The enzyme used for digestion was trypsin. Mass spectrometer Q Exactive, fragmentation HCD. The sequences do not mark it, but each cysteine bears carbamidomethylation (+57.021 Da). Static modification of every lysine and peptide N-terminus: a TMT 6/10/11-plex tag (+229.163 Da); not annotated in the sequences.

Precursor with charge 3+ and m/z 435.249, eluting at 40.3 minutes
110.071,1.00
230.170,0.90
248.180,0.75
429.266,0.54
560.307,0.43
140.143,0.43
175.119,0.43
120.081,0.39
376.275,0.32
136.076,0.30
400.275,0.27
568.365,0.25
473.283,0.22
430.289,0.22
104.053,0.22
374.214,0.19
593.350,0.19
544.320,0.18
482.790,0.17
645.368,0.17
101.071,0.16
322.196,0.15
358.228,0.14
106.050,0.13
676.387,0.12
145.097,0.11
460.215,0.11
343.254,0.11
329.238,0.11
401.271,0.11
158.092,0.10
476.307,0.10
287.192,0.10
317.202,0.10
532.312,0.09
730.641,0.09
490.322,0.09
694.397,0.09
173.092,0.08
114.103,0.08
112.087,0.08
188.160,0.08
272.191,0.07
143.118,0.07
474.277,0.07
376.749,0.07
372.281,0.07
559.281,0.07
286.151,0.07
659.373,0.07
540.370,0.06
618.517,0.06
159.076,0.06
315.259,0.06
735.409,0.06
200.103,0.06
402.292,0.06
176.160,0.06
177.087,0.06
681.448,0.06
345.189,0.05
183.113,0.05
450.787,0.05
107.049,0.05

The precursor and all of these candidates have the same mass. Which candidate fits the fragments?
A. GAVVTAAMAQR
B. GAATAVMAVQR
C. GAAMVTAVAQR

Pick C, GAAMVTAVAQR.

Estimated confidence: almost certain
Ion assignments:
m/z 230.17: whole tag
m/z 429.27: b3
m/z 560.31: b4
m/z 175.12: y1
m/z 473.28: y4
m/z 104.05: immonium M
m/z 374.21: y3
m/z 544.32: y5
m/z 645.37: y6
m/z 101.07: immonium Q
m/z 358.23: b2
m/z 401.27: a3
m/z 158.09: y1-NH3
m/z 287.19: b1
m/z 532.31: a4
m/z 112.09: immonium R-NH3
m/z 286.15: y2-NH3
m/z 659.37: b5